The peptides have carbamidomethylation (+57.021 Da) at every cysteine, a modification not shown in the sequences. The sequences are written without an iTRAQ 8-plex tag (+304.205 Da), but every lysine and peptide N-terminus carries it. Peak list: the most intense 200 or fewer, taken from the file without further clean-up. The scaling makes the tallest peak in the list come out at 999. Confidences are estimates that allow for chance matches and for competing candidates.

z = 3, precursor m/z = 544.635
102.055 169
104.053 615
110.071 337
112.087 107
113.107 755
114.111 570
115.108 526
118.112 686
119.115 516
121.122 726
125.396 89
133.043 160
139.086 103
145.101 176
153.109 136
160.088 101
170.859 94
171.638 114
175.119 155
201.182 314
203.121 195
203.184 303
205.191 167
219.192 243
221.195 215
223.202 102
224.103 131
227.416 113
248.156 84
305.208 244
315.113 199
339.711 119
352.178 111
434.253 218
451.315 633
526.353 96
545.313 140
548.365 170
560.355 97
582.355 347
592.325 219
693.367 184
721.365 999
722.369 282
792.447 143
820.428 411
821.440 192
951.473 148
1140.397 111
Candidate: ETGEVMVMK (very high, 99%)
Molecular formula: C56[13C]14H122N16[15N]2O21S2
Calculated mass: 1630.8884 Da
Intensity explained: 61%
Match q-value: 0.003
Residues the ladder does not order: T2-G3
Assigned peaks: 102.055 immonium E, 104.053 immonium M, 113.107 reporter ion, 114.111 reporter ion, 115.108 reporter ion, 118.112 reporter ion, 119.115 reporter ion, 121.122 reporter ion, 434.253 b1, 451.315 y1, 582.355 y2, 592.325 b3, 693.367 a4, 721.365 b4, 722.369 b4 iso1, 820.428 b5, 951.473 b6

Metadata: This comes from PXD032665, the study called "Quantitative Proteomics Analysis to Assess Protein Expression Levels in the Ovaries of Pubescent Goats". In terms of species, the sample is from Capra hircus. Conditions of this sample: strain: Anhui white goat; material: ovary; itraq mix: prepubertal and pubertal ovaries. The protease used was trypsin. Acquisition was done on Q Exactive HF.